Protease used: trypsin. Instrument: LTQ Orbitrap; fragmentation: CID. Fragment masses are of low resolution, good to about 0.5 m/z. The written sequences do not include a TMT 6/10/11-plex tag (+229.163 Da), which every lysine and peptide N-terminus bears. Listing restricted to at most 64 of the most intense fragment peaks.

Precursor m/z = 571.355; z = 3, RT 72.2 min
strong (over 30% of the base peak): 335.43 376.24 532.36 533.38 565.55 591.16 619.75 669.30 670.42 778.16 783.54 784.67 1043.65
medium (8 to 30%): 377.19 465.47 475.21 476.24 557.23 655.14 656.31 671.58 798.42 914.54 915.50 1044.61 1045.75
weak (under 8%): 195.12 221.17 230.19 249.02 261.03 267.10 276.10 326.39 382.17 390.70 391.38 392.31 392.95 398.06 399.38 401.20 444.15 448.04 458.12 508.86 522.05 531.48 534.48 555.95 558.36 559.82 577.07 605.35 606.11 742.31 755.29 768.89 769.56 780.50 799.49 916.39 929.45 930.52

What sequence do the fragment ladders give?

The precursor sits at m/z 571.355 with charge 3+, so the neutral mass is 1711.043 Da.

y ions: C-terminus first, starting mass water plus a proton (19.018):
y1 376.24: +357.22 = K(+229.16)
y2 475.21: +98.97 = V
y3 532.36: +57.15 = G
y4 669.30: +136.94 = H
y5 798.42: +129.12 = E
y6 929.45: +131.03 = M
The last y ion falls 782.60 short of MH+, which corresponds to an unread stretch

b series, read from the N-terminus, beginning at a proton (1.007):
b 557.23: +556.22 = an unread stretch
b 783.54: +226.31 = a gap consistent with E + P, or L/I + L/I
b 914.54: +131.00 = M
b 1043.65: +129.11 = E

These singly charged ions give only part of the sequence: {556.22}{226.31}MEHGVK.

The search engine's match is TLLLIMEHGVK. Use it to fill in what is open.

556.22 Da is [TMT6plex]-TLL, whose residues add up to 556.379.
226.31 Da is LI, whose residues add up to 226.168.
Calculated mass 1711.047 Da; observed 1711.043 Da.

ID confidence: 99%
Peak identities: 335.43 -> y4++, 376.24 -> y1, 377.19 -> y1 isotope, 465.47 -> y6++, 475.21 -> y2, 476.24 -> y2 isotope, 532.36 -> y3, 533.38 -> y3 isotope, 557.23 -> b3, 558.36 -> b3 isotope, 565.55 -> precursor-H2O+++, 591.16 -> b8++, 619.75 -> b9++, 669.30 -> y4, 783.54 -> b5, 798.42 -> y5, 799.49 -> y5 isotope, 914.54 -> b6, 915.50 -> b6 isotope, 929.45 -> y6, 930.52 -> y6 isotope, 1043.65 -> b7